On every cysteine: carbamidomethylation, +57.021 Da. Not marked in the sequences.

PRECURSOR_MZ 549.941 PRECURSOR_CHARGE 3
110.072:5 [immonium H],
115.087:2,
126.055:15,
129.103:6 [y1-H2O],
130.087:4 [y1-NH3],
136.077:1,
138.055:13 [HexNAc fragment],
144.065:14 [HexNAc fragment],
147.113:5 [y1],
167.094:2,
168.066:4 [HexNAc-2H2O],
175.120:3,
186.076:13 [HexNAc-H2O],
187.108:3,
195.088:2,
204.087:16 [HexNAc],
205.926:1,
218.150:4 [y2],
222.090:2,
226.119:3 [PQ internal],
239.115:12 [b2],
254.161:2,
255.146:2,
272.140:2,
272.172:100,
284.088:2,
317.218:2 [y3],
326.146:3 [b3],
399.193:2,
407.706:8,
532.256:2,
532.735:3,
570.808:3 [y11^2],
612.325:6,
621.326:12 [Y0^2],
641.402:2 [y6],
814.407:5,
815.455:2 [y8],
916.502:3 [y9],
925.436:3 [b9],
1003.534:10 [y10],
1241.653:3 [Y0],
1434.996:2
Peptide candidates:
1) THSTSSPQVVAK + O-linked sugar of composition HexNAc2 (+406.159 Da) (site open) [90%]
Precursor neutral mass: 1646.801 Da

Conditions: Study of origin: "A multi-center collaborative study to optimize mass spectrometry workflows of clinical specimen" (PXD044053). Sample from Homo sapiens. Proteins were subjected to digestion with trypsin. The technique used to fragment the peptides was HCD.